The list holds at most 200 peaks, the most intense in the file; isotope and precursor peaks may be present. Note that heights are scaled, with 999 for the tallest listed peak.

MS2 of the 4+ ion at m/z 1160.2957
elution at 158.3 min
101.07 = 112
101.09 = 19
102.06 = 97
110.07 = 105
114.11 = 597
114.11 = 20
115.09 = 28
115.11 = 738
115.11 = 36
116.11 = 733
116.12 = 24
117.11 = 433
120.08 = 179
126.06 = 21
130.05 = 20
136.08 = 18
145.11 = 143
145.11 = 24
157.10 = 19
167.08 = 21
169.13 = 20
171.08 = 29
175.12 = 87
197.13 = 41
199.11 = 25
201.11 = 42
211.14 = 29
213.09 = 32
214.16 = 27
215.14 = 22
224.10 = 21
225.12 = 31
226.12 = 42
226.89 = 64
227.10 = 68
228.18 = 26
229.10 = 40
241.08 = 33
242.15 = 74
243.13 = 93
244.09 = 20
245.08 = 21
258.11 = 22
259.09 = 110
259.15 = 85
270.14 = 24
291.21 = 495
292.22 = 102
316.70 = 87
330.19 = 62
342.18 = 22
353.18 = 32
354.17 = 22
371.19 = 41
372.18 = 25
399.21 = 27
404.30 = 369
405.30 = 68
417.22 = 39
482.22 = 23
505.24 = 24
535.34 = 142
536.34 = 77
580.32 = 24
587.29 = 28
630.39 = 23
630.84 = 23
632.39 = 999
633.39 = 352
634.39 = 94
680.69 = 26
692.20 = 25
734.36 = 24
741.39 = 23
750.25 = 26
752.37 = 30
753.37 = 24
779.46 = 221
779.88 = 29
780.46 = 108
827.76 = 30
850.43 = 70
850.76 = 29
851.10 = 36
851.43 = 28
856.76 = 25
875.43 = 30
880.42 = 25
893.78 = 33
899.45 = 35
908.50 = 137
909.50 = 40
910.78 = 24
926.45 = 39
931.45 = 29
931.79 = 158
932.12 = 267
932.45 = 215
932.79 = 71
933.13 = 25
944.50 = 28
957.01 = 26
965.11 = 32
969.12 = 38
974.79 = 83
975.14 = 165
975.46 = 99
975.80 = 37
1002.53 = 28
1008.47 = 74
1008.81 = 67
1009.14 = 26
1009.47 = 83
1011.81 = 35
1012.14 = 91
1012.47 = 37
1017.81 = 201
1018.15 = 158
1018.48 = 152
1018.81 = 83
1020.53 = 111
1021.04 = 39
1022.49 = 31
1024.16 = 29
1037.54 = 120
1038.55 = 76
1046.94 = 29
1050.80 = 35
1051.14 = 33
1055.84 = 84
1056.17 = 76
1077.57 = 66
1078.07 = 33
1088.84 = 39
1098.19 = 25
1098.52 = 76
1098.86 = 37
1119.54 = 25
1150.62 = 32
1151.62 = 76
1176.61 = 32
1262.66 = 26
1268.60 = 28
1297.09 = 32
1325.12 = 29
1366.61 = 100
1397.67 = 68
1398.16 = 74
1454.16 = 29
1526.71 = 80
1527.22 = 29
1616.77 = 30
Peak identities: y1 +K[+144.1021] 291.21, y2 +L 404.30, y3 +M 535.34, y4 +P 632.39, y4(2+) 316.70, y5 +F 779.46, y6 +E 908.50, y7 +E 1037.54, y8 +L 1150.62, b1 +[+144.1021]-N 259.15, b2 +A 330.19, b3 +S 417.22, b6 +TSF 752.37, b7 +Q 880.42, b8 +E 1009.47, b11 +LED 1366.61, b14(2+) +K[+144.1021]K[+144.1021]E 1020.53, b14(3+) 680.69, y9-H2O(2+) 630.84, b3-H2O 399.21, b5-H2O 587.29, b6-H2O 734.36, int PM-CO 201.11, int LQ-CO 214.16, int EL-CO 215.14, int EL-H2O 225.12, int PM 229.10, int EE-H2O 241.08, int LQ 242.15, int EL 243.13, int ED 245.08, int QE 258.11, int EE 259.09, int PML 342.18, int QEL-H2O 353.18, int ELE-H2O 354.17, int QEL 371.19, int ELE 372.18, imm. Q 101.07, imm. E 102.06, imm. F 120.08, whole tag 145.11, tag reporter 114.11, tag reporter 114.11, tag reporter 115.11, tag reporter 115.11, tag reporter 116.11, tag reporter 116.12, tag reporter 117.11, y1 M+1 292.22, y2 M+1 405.30, y3 M+1 536.34, y4 M+1 633.39, y4 M+2 634.39, b6 M+1 753.37, y5 M+1 780.46, y6 M+1 909.50, b14(2+) M+1 1021.04, y7 M+1 1038.55
Potential peptides: {"[+144.1021]-NASTSFQELEDK[+144.1021]K[+144.1021]ELS[+79.9663]EES[+79.9663]EDEELQLEEFPMLK[+144.1021]": "99%"}
Modified residues: an iTRAQ 4-plex tag on the N-terminus, an iTRAQ 4-plex tag on K12, an iTRAQ 4-plex tag on K13, phosphorylation on S16, phosphorylation on S19 and an iTRAQ 4-plex tag on K33
Elemental formula: C183[13C]12H311N43[15N]4O76P2S
Precursor error: +3.0 ppm
Explained intensity: 63%
From protein: DnaJ homolog subfamily C member 2 (Dnajc2, P54103)
Location: 45-77
Species: Mus musculus
Order not fixed by the main ion series: T4-F6, L9-D11, K12-E14, L15-Q25

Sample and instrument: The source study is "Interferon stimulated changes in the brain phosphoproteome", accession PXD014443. The biological material was derived from Mus musculus. The sample: material: primary astrocytes; extract: singly phosphorylated peptides; fraction: 2. Digested with trypsin. What were the spectra measured on? Q Exactive.